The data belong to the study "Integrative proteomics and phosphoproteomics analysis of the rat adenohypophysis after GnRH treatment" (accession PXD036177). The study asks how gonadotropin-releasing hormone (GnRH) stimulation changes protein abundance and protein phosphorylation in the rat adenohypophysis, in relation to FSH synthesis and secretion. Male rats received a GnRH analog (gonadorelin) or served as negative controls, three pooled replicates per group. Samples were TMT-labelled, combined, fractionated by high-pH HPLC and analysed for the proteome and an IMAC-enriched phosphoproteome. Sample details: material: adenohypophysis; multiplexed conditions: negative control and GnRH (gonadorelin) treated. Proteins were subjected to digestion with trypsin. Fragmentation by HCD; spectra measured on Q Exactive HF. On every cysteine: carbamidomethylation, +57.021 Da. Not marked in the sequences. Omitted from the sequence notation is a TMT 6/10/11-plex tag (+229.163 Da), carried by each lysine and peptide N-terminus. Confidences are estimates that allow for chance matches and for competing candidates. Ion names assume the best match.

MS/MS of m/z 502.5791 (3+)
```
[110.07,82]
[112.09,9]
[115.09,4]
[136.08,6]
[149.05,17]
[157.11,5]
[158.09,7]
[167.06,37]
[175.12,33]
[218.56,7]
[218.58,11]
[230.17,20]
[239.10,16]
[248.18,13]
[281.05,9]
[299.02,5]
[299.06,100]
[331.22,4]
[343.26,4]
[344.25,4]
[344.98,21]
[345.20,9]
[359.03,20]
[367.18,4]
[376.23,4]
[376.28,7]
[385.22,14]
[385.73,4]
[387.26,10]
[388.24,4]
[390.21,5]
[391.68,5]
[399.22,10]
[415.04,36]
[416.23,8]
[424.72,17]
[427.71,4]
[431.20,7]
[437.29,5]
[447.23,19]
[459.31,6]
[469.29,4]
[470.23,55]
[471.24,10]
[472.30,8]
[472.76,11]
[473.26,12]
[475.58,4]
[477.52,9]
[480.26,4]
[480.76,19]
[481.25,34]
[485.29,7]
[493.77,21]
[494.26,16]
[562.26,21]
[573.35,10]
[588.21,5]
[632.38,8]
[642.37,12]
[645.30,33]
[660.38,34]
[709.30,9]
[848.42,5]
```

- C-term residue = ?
  R = arginine.

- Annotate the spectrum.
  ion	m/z
y1 +R	175.12
y3 +TN	390.21
y4 +G	447.23
y5 +D	562.26
y6 +M(+15.99)	709.30
b1 +I	343.26
b2 +E	472.30
b3 +T	573.35
b4 +S	660.38
b5(2+) +H	399.22
y1-H2O	157.11
y1-NH3	158.09
y6-CH4SO	645.30
b4-H2O	642.37
a4	632.38
precursor-CH4SO(3+)	481.25
imm(H)	110.07
imm(R-NH3)	112.09
whole tag	230.17

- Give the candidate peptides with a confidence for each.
  IETSHM(+15.99)DGTNR
Estimated probability: 99%